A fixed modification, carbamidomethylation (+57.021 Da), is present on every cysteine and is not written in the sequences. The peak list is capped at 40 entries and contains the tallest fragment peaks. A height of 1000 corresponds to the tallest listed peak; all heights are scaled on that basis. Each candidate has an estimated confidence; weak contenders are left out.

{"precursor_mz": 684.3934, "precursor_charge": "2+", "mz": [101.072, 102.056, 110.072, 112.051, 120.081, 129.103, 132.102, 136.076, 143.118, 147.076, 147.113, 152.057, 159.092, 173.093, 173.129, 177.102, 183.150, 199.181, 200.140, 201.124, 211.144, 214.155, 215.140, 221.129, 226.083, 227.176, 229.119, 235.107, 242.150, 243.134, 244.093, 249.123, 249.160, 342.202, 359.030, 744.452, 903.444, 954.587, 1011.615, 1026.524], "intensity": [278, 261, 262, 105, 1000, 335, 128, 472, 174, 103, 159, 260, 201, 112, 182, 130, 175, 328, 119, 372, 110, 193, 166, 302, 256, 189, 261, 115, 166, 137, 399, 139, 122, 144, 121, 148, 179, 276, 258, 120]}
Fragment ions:
- a1, 102.056
- y1-H2O, 129.103
- y1, 147.113
- b2-H2O, 226.083
- b2, 244.093
- y6, 744.452
- y8, 954.587
- y9, 1011.615
Top candidate: ENIGPILELIEK
How sure: 90%
Error: +1.1 ppm
Matched intensity: 23%
Species: Mus musculus
Neutral mass: 1366.772 Da

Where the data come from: Derived from Mus musculus. Experimental condition: strain: NOD; material: pancreatic islets. Enzyme: trypsin. Tandem mass spectra were obtained on timsTOF. Fragments with a clear isotope pattern were recalculated as singly charged ions.